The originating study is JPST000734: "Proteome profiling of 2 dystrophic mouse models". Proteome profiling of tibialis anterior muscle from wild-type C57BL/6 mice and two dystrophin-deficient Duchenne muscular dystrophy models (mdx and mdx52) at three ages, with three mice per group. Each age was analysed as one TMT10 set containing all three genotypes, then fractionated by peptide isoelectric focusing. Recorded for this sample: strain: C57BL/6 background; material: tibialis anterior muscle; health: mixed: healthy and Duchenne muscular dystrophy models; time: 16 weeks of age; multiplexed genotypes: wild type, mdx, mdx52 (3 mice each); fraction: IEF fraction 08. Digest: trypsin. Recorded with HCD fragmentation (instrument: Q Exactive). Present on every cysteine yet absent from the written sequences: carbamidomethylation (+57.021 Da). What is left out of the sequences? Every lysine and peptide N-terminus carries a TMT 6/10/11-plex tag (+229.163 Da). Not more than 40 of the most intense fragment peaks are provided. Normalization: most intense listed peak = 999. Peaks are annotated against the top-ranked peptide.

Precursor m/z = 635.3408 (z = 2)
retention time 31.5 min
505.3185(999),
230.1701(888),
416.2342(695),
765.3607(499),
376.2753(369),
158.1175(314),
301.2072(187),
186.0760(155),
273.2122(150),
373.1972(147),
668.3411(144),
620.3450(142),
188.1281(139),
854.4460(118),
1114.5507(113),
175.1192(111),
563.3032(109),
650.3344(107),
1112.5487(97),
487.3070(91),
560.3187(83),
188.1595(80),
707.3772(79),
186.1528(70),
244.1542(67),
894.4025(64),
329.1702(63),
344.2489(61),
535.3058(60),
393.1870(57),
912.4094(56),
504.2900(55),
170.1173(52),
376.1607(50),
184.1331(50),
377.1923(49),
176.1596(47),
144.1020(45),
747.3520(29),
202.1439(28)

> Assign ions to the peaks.
mz,ion
230.1701,cleaved tag
273.2122,a1
301.2072,b1
376.2753,y1
416.2342,b2
487.3070,y2-H2O
505.3185,y2
535.3058,a3
563.3032,b3
620.3450,y3
650.3344,b4
707.3772,y4
747.3520,b5-H2O
765.3607,b5
854.4460,y5
894.4025,b6

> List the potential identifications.
ADFSN[Deamidated]EK (confidence 0.99)

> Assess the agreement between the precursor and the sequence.
Referenced to the computed m/z of 635.3400, the error is +1.3 ppm.

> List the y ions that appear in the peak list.
y1, y2, y3, y4 and y5.

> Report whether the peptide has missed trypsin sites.
Missed sites: 0.